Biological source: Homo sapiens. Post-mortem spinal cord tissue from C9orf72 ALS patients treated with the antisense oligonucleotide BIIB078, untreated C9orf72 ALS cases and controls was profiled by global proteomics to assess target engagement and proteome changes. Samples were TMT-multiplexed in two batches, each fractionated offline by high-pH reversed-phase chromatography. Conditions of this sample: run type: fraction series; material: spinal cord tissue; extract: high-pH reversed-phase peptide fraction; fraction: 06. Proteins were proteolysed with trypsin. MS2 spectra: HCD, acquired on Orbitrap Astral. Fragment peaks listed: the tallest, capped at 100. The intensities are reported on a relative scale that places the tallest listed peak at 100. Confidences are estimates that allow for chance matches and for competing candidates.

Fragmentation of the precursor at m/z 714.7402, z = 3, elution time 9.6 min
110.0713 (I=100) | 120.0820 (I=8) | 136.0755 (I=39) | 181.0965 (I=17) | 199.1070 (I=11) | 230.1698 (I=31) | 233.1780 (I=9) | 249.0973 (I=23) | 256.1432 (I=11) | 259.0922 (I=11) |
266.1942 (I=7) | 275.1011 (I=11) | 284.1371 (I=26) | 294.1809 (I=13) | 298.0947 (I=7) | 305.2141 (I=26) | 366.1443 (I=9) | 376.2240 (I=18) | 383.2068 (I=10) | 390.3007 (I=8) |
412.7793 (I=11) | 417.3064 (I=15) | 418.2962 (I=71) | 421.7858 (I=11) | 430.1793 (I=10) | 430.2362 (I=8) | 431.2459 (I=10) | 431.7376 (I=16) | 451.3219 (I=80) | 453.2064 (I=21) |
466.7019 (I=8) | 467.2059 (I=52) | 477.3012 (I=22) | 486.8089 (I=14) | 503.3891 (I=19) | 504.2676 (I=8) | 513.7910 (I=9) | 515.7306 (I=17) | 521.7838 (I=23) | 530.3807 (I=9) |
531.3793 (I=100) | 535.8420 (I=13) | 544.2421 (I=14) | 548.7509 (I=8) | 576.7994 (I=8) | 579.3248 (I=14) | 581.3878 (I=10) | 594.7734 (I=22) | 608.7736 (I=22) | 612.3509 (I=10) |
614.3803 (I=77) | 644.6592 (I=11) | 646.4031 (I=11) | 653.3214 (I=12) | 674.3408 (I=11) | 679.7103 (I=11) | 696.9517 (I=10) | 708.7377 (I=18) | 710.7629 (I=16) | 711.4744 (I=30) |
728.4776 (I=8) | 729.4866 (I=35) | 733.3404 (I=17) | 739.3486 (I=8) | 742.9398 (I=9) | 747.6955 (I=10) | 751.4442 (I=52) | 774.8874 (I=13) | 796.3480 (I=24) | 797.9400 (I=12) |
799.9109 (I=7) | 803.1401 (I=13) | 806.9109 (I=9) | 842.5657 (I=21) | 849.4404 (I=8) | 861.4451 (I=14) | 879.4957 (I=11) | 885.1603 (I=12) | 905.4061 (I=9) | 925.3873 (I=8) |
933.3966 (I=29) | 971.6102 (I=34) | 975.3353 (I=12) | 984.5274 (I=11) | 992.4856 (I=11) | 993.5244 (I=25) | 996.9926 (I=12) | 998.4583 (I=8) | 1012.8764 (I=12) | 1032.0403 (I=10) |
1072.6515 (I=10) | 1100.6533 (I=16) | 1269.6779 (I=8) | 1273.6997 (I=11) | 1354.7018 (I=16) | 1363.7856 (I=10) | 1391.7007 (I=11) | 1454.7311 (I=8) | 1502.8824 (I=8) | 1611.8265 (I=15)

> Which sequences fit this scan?
[TMTpro]-IIPTLEEYQHYK[TMTpro] (confidence 0.99)

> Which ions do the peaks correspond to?
ion	m/z
immonium H	110.0713
immonium Y	136.0755
PT-18 internal	181.0965
PT internal	199.1070
EE internal	259.0922
whole tag	305.2141
y3^2	376.2240
a1	390.3007
b1	418.2962
y4-17^2	431.7376
y1	451.3219
a2	503.3891
y5^2	521.7838
b2	531.3793
y2	614.3803
prec-18^3	708.7377
b4-18	711.4744
b4	729.4866
PTLEEY internal	733.3404
y3	751.4442
b5	842.5657
y4	879.4957
b6	971.6102
a7	1072.6515
b7	1100.6533
y10	1611.8265

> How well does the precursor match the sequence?
The calculated m/z equals 714.7412; accordingly, the error equals -1.4 ppm.

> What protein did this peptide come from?
Isoform 3 of Heterogeneous nuclear ribonucleoprotein K (HNRNPK, P61978-3), residues 104 to 115.

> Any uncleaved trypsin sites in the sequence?
No, none.